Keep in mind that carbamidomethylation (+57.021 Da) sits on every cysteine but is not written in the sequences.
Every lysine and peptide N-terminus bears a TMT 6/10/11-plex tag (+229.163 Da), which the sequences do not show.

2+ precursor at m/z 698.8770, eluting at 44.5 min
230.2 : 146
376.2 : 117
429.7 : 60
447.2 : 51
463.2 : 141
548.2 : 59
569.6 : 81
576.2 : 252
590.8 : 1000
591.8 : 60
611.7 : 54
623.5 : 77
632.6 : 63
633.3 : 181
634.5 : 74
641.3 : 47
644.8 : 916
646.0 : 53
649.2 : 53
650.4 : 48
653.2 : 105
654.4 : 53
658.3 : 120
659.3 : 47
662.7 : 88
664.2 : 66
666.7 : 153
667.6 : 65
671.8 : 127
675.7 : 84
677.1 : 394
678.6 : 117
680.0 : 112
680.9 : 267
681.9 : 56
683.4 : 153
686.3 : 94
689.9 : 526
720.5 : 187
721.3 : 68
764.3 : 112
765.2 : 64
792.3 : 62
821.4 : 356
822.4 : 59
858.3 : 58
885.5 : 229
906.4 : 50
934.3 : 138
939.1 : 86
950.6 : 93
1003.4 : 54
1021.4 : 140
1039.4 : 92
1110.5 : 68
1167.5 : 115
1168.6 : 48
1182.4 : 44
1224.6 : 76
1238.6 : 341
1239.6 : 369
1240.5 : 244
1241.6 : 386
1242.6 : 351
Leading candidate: GCETSGLSK
Est. probability: 99%
Modifications: only the fixed ones
Molecular formula: C52[13C]8H103N13[15N]2O20S
Calculated monoisotopic mass: 1395.7434 Da
Mass error: -2.8 ppm
Intensity explained: 32%
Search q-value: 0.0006
Source protein: Na(+)/citrate cotransporter (Slc13a5, Q67BT3)
Taxon: Mus musculus
Identified fragments:
376.2 → y1
447.2 → b2
463.2 → y2
548.2 → a3
576.2 → b3 or y3
633.3 → y4
634.5 → y4 iso1
649.2 → a4
677.1 → b4
689.9 → precursor-H2O++
720.5 → y5
721.3 → y5 iso1
764.3 → b5
765.2 → b5 iso1
821.4 → y6
822.4 → y6 iso1
906.4 → a7
934.3 → b7
950.6 → y7
1003.4 → b8-H2O
1021.4 → b8
1110.5 → y8

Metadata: The sample is from Mus musculus. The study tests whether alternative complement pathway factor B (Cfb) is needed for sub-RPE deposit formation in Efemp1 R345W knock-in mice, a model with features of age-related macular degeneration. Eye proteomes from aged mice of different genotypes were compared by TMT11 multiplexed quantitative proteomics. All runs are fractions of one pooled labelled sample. Protein digestion was performed with trypsin. Setup: Orbitrap Fusion Lumos, CID. Fragment m/z values are accurate only to about 0.5.